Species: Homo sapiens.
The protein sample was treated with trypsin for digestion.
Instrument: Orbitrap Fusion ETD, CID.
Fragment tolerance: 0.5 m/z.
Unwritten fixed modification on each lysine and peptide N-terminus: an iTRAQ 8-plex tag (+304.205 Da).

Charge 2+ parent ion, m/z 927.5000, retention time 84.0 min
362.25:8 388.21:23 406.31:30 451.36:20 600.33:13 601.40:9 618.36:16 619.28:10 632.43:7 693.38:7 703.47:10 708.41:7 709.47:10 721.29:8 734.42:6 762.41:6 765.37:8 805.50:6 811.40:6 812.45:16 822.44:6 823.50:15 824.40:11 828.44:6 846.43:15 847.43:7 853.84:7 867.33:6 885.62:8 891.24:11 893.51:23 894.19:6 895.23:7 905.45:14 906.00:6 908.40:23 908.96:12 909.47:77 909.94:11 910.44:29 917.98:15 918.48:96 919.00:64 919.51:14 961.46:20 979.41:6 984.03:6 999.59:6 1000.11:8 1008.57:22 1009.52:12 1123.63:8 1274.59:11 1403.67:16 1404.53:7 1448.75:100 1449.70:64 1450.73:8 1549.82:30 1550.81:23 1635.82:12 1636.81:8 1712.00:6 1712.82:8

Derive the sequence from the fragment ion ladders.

The precursor is at m/z 927.5000, its charge is 2+, and its neutral mass is 1852.985 Da.

We read the y series from the C-terminus, starting from water plus a proton (19.018):
y1 451.36: +432.34 = K(+304.21)
y3 693.38: +242.02 = a gap that may be E + L/I, or N + Q (this step gives no order)
y5 893.51: +200.13 = a gap that may be A + E, or C + P, or L/I + S, or T + V (this step gives no order)
y6 1008.57: +115.06 = D
y7 1123.63: +115.06 = D
y ion 1448.75: +325.12 = a gap, left open
From the final y ion to the full peptide (MH+): 405.24 = T with the terminal +304.21

Here is the b series, read from the N-terminus and starting from a proton (1.007):
b1 406.31: +405.30 = T with the terminal +304.21
b3 632.43: +226.12 = a gap that may be E + P, or L/I + L/I (this step gives no order)
b5 846.43: +214.00 = a gap that may be D + V, or L/I + T (this step gives no order)
b6 961.46: +115.03 = D
b ion 1274.59: +313.13 = a gap, left open
b ion 1403.67: +129.08 = E
Last b ion to whole peptide (MH+, less water): 432.31 = K(+304.21)

From b 632.43, y 1123.63 and the neutral mass: 98.94 = V
From b 1274.59, y 693.38 and the neutral mass: 112.97 = L/I

Partial sequence: T<226.12>VDD<200.13>LEK. Leu and Ile weigh the same, so both are written L.

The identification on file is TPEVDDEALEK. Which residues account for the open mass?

226.12 Da is PE, whose residues add up to 226.095.
200.13 Da is EA, whose residues add up to 200.080.
Peptide mass: 1852.988 Da (calculated).

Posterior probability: 0.98
Fragment assignments: 1448.75 -> y10, 918.48 -> precursor-H2O 2+, 1449.70 -> y10 isotope, 406.31 -> b1, 893.51 -> y5, 1008.57 -> y6, 451.36 -> y1, 961.46 -> b6, 1403.67 -> b10, 846.43 -> b5, 1009.52 -> y6 isotope, 1274.59 -> b9, 703.47 -> a4, 1123.63 -> y7, 1404.53 -> b10 isotope, 632.43 -> b3, 847.43 -> b5 isotope, 693.38 -> y3, 828.44 -> b5-H2O